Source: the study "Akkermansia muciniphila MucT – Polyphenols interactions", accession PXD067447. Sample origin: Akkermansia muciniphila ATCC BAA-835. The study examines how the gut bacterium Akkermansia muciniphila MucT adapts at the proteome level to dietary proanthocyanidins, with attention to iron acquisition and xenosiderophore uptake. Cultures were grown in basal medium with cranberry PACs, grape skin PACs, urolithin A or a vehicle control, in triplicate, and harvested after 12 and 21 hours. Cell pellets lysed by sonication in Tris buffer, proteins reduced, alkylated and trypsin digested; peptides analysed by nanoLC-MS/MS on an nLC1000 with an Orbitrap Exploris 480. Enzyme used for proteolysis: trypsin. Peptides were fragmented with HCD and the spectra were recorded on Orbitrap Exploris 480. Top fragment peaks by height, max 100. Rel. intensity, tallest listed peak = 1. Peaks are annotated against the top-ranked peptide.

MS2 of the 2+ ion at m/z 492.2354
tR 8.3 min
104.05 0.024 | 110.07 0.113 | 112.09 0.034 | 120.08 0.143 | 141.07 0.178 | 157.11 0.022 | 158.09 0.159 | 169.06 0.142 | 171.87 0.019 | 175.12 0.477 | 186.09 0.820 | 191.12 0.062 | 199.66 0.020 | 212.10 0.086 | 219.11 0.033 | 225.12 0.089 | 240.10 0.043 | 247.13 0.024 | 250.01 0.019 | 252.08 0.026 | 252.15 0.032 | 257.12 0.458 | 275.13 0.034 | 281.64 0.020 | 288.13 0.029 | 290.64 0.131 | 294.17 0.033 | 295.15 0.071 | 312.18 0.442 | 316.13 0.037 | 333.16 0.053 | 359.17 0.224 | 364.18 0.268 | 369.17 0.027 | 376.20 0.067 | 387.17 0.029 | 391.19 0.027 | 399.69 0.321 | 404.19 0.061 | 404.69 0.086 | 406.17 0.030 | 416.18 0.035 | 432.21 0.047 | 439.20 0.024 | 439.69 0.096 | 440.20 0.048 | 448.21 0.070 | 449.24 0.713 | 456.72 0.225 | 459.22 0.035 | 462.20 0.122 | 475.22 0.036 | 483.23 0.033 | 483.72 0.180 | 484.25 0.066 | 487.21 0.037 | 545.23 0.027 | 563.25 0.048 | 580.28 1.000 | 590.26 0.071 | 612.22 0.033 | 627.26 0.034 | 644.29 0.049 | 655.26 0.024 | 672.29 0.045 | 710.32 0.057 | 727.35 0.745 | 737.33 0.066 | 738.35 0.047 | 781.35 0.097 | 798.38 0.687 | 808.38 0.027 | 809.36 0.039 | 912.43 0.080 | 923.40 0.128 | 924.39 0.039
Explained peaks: y1 +R = 175.12 | y2 +H = 312.18 | y3 +H = 449.24 | y4 +M = 580.28 | y4²⁺ = 290.64 | y5 +F = 727.35 | y5²⁺ = 364.18 | y6 +A = 798.38 | y6²⁺ = 399.69 | y7 +N = 912.43 | y7²⁺ = 456.72 | b2 +AN = 186.09 | b3 +A = 257.12 | b4 +F = 404.19 | b6 +MH = 672.29 | b7 +H = 809.36 | y1-H2O = 157.11 | y2-H2O = 294.17 | y2-NH3 = 295.15 | y3-NH3 = 432.21 | y4-NH3 = 563.25 | y5-NH3 = 710.32 | y6-NH3 = 781.35 | y6-NH3²⁺ = 391.19 | y7-NH3²⁺ = 448.21 | b2-NH3 = 169.06 | b3-NH3 = 240.10 | b4-NH3 = 387.17 | b6-NH3 = 655.26 | a2 = 158.09 | a4 = 376.20 | a6 = 644.29 | precursor-H2O²⁺ = 483.23 | precursor-NH3²⁺ = 483.72 | int AF-CO = 191.12 | int AF = 219.11 | int NAF = 333.16 | int MHH = 406.17 | int FMH = 416.18 | int AFMH = 487.21 | immonium M = 104.05 | immonium H = 110.07 | immonium R-NH3 = 112.09 | immonium F = 120.08
Putative IDs:
- ANAFMHHR [0.99]
Modified residues: none | Cleavages seen: 7 of 7 | Protein's organism: Akkermansia muciniphila | Order not shown by the fragments: none